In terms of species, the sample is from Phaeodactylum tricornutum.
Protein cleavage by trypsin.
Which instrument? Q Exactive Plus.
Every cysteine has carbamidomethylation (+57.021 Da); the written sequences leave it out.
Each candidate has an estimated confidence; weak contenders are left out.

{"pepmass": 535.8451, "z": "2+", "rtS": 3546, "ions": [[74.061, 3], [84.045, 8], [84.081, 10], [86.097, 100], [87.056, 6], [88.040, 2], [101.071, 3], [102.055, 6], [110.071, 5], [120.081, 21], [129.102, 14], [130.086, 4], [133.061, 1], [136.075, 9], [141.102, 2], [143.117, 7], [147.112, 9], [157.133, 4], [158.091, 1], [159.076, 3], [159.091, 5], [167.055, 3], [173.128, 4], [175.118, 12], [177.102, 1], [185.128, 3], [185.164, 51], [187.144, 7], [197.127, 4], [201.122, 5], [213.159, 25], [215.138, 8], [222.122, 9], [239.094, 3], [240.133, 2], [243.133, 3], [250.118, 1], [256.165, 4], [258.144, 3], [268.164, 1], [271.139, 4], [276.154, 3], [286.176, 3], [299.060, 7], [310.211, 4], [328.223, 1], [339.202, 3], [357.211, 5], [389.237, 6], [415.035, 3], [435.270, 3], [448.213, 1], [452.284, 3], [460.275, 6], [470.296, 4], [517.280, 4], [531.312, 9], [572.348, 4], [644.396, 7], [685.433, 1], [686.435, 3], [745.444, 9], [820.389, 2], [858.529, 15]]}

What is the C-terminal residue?
Lysine [K].

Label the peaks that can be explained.
147.112: y1
276.154: y2
389.237: y3
460.275: y4
531.312: y5
644.396: y6
745.444: y7
858.529: y8
213.159: b2
129.102: y1-H2O
130.086: y1-NH3
258.144: y2-H2O
470.296: y9-H2O++
185.164: a2
157.133: internal LA-CO
185.128: internal LA
187.144: internal LT-CO
197.127: internal LT-H2O
215.138: internal LT
243.133: internal LE
256.165: internal LAA
268.164: internal TLA-H2O
286.176: internal TLA
310.211: internal LTL-H2O
328.223: internal LTL
357.211: internal TLAA
74.061: immonium T
84.045: immonium E-H2O
84.081: immonium K-NH3
86.097: immonium L/I
102.055: immonium E

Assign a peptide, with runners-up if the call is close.
LVLTLAALEK (prob. 99%)

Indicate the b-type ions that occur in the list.
b2.

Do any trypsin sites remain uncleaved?
There are none.

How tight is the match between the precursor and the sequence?
The deviation from the calculated m/z of 535.8446 is +0.9 ppm.